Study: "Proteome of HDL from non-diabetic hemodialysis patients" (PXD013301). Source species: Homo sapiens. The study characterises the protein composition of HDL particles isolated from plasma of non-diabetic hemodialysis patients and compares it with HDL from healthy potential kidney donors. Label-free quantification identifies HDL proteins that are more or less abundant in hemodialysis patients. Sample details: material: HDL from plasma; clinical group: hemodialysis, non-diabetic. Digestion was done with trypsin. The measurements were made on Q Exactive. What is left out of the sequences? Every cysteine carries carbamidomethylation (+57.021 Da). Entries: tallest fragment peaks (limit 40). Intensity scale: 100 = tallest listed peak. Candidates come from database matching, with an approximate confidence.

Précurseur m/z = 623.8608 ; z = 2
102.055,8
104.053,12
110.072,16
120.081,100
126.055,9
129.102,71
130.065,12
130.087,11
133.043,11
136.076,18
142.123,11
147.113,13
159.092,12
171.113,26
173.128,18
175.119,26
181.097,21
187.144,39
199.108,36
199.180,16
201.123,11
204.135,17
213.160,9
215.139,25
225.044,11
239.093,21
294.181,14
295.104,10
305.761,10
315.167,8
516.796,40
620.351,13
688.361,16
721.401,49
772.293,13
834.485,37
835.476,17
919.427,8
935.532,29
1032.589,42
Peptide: ITPTITNFALR
Estimated confidence: high, 99%
Close rivals: none in contention
Formula: C57H95N15O16
Precursor error: -0.9 ppm
Matched intensity: 56%
Bond coverage: 6 of 10
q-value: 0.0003
Precursor neutral mass: 1245.707 Da
Stretches of unproven order: I1-T2, N7-L10
Assignments: 175.119 -> y1+, 620.351 -> y5+, 721.401 -> y6+, 834.485 -> y7+, 935.532 -> y8+, 1032.589 -> y9+, 516.796 -> y9++, 215.139 -> b2+, 294.181 -> b3-H2O+, 187.144 -> a2+, 171.113 -> internal TP-CO, 181.097 -> internal TP-H2O, 199.108 -> internal TP, 120.081 -> immonium F